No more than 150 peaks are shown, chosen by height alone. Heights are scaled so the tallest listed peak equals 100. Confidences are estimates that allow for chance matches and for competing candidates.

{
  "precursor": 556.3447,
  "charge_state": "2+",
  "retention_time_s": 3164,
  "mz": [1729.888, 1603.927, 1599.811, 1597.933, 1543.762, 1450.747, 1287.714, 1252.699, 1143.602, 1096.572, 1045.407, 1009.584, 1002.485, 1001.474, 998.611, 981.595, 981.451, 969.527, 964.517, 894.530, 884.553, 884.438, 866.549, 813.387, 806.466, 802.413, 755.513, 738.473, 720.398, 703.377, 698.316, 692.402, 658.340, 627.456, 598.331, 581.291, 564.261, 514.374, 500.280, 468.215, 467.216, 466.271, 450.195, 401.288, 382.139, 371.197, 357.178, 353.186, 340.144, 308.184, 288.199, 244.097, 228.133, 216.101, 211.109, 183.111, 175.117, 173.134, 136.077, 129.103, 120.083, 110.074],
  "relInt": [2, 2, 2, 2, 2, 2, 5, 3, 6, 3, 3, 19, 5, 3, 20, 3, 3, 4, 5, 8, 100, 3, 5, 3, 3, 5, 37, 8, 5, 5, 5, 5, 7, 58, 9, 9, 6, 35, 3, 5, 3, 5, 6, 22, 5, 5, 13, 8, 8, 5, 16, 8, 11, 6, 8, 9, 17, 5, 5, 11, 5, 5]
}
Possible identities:
- LNEQLIILR | almost certain
Chemical formula: C50H90N14O14
Precursor error: -1.1 ppm
Order not fixed by the main ion series: none
Annotation: {"175.117": "y1", "211.109": "b2-NH3", "228.133": "b2", "288.199": "y2", "340.144": "b3-NH3", "357.178": "b3", "401.288": "y3", "467.216": "b4-H2O", "468.215": "b4-NH3", "514.374": "y4", "581.291": "b5-NH3", "598.331": "b5", "627.456": "y5", "738.473": "y6-NH3", "755.513": "y6", "806.466": "b7-H2O", "866.549": "y7-H2O", "884.553": "y7", "998.611": "y8"}

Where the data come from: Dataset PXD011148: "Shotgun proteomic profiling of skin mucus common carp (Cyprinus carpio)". In terms of species, the sample is from Cyprinus carpio. Recorded for this sample: material: skin mucus; treatment: non-exposed control; group: non-exposed control. The sample was digested using trypsin. The instrument used was TripleTOF 5600.